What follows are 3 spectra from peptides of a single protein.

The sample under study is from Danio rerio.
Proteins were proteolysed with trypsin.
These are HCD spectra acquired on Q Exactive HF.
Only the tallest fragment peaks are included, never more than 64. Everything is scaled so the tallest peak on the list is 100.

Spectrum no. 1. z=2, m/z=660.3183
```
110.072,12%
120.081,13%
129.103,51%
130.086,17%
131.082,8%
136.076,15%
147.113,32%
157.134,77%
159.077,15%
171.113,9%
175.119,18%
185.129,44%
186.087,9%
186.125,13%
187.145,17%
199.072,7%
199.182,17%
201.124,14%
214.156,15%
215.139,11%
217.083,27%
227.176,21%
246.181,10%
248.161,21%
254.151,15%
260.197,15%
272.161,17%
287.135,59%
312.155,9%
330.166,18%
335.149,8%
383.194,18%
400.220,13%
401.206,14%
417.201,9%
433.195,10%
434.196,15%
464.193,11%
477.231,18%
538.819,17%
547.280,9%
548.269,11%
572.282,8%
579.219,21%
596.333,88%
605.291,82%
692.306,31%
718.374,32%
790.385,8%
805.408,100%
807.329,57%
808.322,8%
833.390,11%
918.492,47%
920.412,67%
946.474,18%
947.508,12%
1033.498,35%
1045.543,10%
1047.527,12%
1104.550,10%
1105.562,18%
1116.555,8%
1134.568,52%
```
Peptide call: TGQIIDIDEC(+57.02)R
Confidence: 99%
Alternatives: none close
Fragment assignments: 175.12 y1, 335.15 y2, 464.19 y3, 579.22 y4, 692.31 y5, 807.33 y6, 920.41 y7, 1033.50 y8, 159.08 b2, 287.14 b3, 400.22 b4, 572.28 y9-H2O^2+, 383.19 b4-NH3, 131.08 a2

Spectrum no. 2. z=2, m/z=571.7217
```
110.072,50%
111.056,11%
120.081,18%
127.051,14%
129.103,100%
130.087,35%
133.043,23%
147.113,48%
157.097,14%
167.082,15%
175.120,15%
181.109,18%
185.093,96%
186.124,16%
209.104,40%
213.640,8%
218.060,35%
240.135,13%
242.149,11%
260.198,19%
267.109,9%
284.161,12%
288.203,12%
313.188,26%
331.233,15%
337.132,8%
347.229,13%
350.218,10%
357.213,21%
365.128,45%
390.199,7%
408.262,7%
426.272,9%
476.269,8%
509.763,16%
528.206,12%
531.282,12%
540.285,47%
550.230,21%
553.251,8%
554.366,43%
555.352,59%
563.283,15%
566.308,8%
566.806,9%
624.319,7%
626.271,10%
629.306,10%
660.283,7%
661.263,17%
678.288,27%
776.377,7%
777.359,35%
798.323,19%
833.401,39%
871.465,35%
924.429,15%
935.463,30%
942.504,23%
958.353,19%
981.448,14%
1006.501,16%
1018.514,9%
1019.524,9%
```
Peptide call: SPC(+57.02)GDGFC(+57.02)SR
Confidence: 99%
Alternatives: none close
Fragment assignments: 175.12 y1, 626.27 y5, 798.32 y7, 958.35 y8, 528.21 y9^2+, 185.09 b2, 167.08 b2-H2O, 157.10 a2, 120.08 F immonium, 133.04 C(cam) immonium

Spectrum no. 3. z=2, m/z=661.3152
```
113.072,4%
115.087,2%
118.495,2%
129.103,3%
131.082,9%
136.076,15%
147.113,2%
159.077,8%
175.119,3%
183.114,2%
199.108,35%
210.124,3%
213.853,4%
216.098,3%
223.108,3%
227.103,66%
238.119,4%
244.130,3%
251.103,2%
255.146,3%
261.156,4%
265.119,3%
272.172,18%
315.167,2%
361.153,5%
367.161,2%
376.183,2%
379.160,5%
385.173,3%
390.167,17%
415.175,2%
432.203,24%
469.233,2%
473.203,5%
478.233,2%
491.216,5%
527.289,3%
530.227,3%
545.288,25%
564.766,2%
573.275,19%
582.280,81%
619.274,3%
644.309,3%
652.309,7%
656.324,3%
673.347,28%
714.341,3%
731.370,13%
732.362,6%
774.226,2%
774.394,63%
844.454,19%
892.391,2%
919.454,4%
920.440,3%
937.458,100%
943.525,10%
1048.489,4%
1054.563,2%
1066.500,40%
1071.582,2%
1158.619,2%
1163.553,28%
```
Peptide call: GTPEYTQLC(+57.02)PR
Confidence: 99%
Alternatives: none close
Fragment assignments: 175.12 y1, 272.17 y2, 432.20 y3, 545.29 y4, 673.35 y5, 774.39 y6, 937.46 y7, 469.23 y7^2+, 1066.50 y8, 1163.55 y9, 582.28 y9^2+, 159.08 b2, 385.17 b4, 255.15 y2-NH3, 415.18 y3-NH3, 656.32 y5-NH3, 919.45 y7-H2O, 1048.49 y8-H2O, 573.28 y9-H2O^2+, 238.12 b3-H2O, 367.16 b4-H2O, 530.23 b5-H2O, 131.08 a2, 652.31 precursor-H2O^2+, 199.11 int. TP, 227.10 int. PE, 265.12 int. YT, 390.17 int. PEY, 491.22 int. TPEY, 619.27 int. PEYTQ, 732.36 int. PEYTQL, 136.08 Y immonium

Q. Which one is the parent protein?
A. Fibrillin-1 (fbn1, A0AC58HW06).